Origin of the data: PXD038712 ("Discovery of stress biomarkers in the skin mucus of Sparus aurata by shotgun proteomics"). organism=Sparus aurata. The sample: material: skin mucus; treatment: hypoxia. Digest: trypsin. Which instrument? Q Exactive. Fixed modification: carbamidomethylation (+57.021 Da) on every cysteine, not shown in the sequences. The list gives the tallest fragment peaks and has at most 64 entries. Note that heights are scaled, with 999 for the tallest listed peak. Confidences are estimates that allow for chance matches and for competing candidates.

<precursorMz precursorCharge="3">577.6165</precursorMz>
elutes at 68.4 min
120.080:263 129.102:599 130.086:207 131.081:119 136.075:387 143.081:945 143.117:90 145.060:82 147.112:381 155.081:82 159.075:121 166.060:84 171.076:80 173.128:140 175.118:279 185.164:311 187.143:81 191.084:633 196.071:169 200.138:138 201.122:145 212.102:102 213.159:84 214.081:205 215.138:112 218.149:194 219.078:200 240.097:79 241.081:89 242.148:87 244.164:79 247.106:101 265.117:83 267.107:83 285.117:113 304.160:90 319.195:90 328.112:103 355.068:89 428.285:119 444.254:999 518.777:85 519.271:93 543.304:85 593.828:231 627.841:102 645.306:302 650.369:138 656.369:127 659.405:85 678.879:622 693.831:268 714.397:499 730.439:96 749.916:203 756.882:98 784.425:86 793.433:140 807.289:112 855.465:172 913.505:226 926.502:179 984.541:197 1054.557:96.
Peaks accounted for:
147.112 → y1 +K
218.149 → y2 +A
319.195 → y3 +T
656.369 → y6 +HSI
784.425 → y7 +Q
855.465 → y8 +A
926.502 → y9 +A
1054.557 → y10 +Q
627.841 → y12(2+) +SL
756.882 → y14(2+) +EE
219.078 → b2 +SM
129.102 → y1-H2O
130.086 → y1-NH3
200.138 → y2-H2O
201.122 → y2-NH3
518.777 → y10-H2O(2+)
519.271 → y10-NH3(2+)
191.084 → a2
Best hit: SMEESLQAAQHSITAK
Est. probability: 0.99
Alternative assignments: none in contention
Formula: C71H119N21O27S
Theoretical neutral mass: 1729.8305 Da
Error: -1.6 ppm
Matched intensity: 29%
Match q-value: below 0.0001
Protein's organism: Sparus aurata